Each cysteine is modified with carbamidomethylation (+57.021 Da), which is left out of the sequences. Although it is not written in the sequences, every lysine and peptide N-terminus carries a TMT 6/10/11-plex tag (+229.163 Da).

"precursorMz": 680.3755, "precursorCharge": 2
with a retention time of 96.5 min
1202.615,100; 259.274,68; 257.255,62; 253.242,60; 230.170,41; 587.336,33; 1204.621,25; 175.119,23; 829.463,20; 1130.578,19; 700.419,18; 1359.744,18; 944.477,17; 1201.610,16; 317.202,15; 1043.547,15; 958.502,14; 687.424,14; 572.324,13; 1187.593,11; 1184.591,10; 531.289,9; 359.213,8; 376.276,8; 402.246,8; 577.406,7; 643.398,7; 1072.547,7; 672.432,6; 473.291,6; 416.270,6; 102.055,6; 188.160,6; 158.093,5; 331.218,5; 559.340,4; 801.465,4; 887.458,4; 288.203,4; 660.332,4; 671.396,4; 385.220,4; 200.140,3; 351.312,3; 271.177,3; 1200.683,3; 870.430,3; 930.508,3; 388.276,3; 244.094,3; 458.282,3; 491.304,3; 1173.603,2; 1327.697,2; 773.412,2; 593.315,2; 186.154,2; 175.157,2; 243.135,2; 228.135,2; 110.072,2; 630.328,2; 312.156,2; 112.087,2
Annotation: 230.170 intact tag, 587.336 b4, 175.119 y1, 829.463 b6, 700.419 b5, 1359.744 precursor, 944.477 y8, 317.202 b1, 1043.547 y9, 958.502 b7, 531.289 y4, 402.246 y3, 1072.547 b8, 473.291 b3, 416.270 b2, 102.055 immonium E, 158.093 y1-NH3, 559.340 a4, 801.465 a6, 887.458 y7, 288.203 y2, 660.332 y5, 385.220 y3-NH3, 271.177 y2-NH3, 870.430 y7-NH3, 930.508 a7, 388.276 a2, 773.412 y6, 112.087 immonium R-NH3
First choice: SVGNLEENLR [near certain, 99%]
Chemical formula: C54[13C]4H99N16[15N]O20; Error: +0.6 ppm; Explained intensity: 38%; Bond coverage: 9 of 9; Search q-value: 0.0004; From protein: Fused (MGAL_10B022898, A0A8B6E5F5); Location: 1015-1024

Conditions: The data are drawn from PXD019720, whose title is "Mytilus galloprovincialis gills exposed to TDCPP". Organism(s): Mytilus galloprovincialis. The protease here was trypsin. Spectra were acquired on LTQ Orbitrap Elite.